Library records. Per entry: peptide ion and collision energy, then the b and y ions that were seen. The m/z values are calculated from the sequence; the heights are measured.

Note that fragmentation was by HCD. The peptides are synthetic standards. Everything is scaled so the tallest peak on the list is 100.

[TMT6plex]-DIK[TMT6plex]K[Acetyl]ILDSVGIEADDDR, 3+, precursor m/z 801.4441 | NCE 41
m=175.1190;h=73 y1
m=290.1459;h=100 y2
m=345.1971;h=40 b1
m=405.1729;h=41 y3
m=408.2732;h=14 b3(2+)
m=458.2812;h=11 b2
m=493.3260;h=76 b4(2+)
m=520.1998;h=5 y4
m=549.8680;h=40 b5(2+)
m=591.2369;h=22 y5
m=606.4100;h=16 b6(2+)
m=663.9235;h=80 b7(2+)
m=707.4395;h=26 b8(2+)
m=720.2795;h=8 y6
m=756.9737;h=6 b9(2+)
m=785.4844;h=27 b10(2+)
m=815.5391;h=5 b3
m=833.3635;h=4 y7
m=890.3850;h=22 y8
m=906.5478;h=3 b12(2+)
m=973.0256;h=3 y15(2+)
m=985.6447;h=5 b4
m=989.4534;h=5 y9
m=1029.5676;h=2 y16(2+)
m=1076.4855;h=31 y10
m=1098.7288;h=3 b5
m=1191.5125;h=9 y11
m=1304.5964;h=11 y12
m=1326.8397;h=2 b7
m=1417.6805;h=3 y13
m=1587.7860;h=2 y14

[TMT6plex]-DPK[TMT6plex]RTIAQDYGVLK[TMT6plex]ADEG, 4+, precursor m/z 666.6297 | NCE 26
m=205.0819;h=6 y2
m=345.1971;h=32 b1
m=391.1460;h=9 y4
m=431.2476;h=12 y6(2+)
m=480.7818;h=6 y7(2+)
m=495.2926;h=45 b9(3+)
m=549.6470;h=28 b10(3+)
m=568.6542;h=34 b11(3+)
m=601.6770;h=100 b12(3+)
m=639.3717;h=58 b13(3+)
m=742.4353;h=11 b9(2+)
m=748.4039;h=34 y5
m=758.4576;h=55 b14(3+)
m=773.7739;h=49 y17(3+)
m=782.1367;h=30 b15(3+)
m=820.4790;h=23 b16(3+)
m=823.9670;h=8 b10(2+)
m=852.4777;h=26 b11(2+)
m=861.4879;h=38 y6
m=902.0119;h=20 b12(2+)
m=1017.5778;h=5 y8
m=1180.6411;h=6 y9

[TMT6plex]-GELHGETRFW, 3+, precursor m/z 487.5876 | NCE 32
m=205.0972;h=3 y1
m=287.1917;h=2 b1
m=333.6923;h=17 b4(2+)
m=352.1656;h=4 y2
m=362.2030;h=6 b5(2+)
m=416.2343;h=67 b2
m=426.7243;h=5 b6(2+)
m=466.7223;h=22 y7(2+)
m=477.2481;h=1 b7(2+)
m=508.2667;h=2 y3
m=523.2643;h=4 y8(2+)
m=529.3184;h=94 b3
m=555.2987;h=3 b8(2+)
m=609.3143;h=36 y4
m=666.3773;h=2 b4
m=738.3569;h=13 y5
m=795.3784;h=100 y6
m=932.4373;h=7 y7

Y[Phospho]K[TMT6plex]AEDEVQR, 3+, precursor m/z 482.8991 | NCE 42
m=175.1190;h=75 y1
m=303.1775;h=24 y2
m=402.2459;h=61 y3
m=531.2885;h=59 y4
m=601.2949;h=100 b2
m=646.3155;h=58 y5
m=672.3320;h=28 b3
m=775.3581;h=28 y6

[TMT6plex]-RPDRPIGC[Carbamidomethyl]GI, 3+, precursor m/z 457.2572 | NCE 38
m=132.1019;h=41 y1
m=189.1234;h=34 y2
m=193.6393;h=22 b1(2+)
m=299.6791;h=100 b3(2+)
m=349.1540;h=9 y3
m=377.7297;h=20 b4(2+)
m=386.2713;h=11 b1
m=426.2561;h=7 b5(2+)
m=482.7981;h=10 b6(2+)
m=511.3088;h=41 b7(2+)
m=591.3242;h=22 b8(2+)
m=619.8349;h=27 b9(2+)
m=772.4134;h=22 y7
m=984.4931;h=15 y9

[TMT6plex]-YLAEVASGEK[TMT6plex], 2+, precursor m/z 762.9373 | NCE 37
m=376.2757;h=51 y1
m=393.2336;h=100 b1
m=505.3183;h=12 y2
m=506.3176;h=68 b2
m=562.3398;h=31 y3
m=577.3547;h=47 b3
m=649.3718;h=47 y4
m=706.3973;h=93 b4
m=720.4089;h=56 y5
m=805.4657;h=42 b5
m=819.4774;h=29 y6
m=876.5028;h=25 b6
m=948.5200;h=20 y7
m=963.5349;h=10 b7
m=1019.5571;h=30 y8
m=1020.5563;h=20 b8
m=1132.6411;h=21 y9
m=1149.5989;h=7 b9